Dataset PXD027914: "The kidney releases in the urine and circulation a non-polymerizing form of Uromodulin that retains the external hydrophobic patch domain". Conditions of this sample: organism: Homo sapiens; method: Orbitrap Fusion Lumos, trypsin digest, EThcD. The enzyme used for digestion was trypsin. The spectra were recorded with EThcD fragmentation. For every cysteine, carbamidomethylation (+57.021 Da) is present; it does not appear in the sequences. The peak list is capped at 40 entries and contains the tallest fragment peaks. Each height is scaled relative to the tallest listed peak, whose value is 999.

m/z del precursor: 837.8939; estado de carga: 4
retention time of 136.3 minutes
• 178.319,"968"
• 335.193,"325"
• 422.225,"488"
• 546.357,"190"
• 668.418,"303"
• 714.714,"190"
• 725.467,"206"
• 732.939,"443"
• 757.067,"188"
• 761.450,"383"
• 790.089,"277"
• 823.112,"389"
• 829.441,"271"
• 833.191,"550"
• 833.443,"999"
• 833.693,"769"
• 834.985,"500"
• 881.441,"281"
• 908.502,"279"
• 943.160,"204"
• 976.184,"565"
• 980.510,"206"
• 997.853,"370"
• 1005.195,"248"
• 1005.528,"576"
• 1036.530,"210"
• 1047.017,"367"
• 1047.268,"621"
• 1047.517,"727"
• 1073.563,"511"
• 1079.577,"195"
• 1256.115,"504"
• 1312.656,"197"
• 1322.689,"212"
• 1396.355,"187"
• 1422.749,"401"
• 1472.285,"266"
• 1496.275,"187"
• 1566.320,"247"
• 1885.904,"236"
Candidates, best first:
- VSNFLASHNGWITEASHHSDDLSGWFFMR, low
Observed mass: 3347.546 Da
What each peak is:
m/z 1047.02: c(19)^2+
m/z 1047.52: c(19)^2+ iso1
Apparently also in the isolation window: LIDRPIRPLFPEGFM(+15.99)NEVQVVCTVVSTSK/4 at m/z 837.70, with y(3) 335.19, y(4) 422.23, y(8) 881.44, y(9) 980.51, y(10) 1079.58